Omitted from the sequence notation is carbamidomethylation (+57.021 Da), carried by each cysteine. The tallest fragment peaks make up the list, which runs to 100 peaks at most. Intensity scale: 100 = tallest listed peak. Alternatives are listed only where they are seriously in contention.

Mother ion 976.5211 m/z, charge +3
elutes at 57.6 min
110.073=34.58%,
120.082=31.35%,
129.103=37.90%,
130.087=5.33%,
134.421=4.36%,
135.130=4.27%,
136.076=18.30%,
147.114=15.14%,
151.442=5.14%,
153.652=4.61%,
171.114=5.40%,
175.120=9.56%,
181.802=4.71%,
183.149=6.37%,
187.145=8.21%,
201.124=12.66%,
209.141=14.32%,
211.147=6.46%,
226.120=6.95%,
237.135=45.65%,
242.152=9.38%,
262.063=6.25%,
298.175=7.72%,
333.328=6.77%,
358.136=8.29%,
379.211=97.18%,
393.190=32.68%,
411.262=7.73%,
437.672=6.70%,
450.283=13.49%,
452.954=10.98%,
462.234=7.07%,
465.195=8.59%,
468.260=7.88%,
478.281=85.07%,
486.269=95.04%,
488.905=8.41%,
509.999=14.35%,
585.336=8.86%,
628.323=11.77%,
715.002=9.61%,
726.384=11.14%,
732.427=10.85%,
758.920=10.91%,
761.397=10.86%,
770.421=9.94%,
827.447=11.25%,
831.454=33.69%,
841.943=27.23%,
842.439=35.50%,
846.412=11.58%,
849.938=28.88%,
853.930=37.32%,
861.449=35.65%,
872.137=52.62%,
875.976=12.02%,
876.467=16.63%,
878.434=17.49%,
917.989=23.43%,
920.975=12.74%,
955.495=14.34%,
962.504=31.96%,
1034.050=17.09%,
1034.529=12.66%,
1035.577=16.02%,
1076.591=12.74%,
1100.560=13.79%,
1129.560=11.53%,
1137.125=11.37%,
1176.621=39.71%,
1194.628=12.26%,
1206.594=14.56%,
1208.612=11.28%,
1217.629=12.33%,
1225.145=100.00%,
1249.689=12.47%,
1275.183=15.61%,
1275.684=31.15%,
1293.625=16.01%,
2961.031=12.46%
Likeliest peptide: LQHVPGTQPHLDQSIVTITFEVPGNAK picked at isotope +1
Probability correct: 0.90
Modifications: none
Chemical formula: C131H208N36O40
Calculated monoisotopic mass: 2925.5349 Da
Cleavages seen: 11 of 26
Matched peaks:
y1: 147.114
y5: 486.269
y6: 585.336
y9: 962.504
y11: 1176.621
y12: 1275.684
y23 2+: 1225.145
b2: 242.152
b3: 379.211
b4: 478.281
b8: 861.449
b13 2+: 726.384
b16 2+: 875.976
y1-H2O: 129.103
y1-NH3: 130.087
y2-NH3: 201.124
b17-NH3 2+: 917.989
a4: 450.283
internal-HV-CO: 209.141
internal-QP: 226.120
internal-HV: 237.135
immonium H: 110.073
immonium F: 120.082

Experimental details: Sample: Homo sapiens. Protease for the digest: trypsin. Ions fragmented via HCD.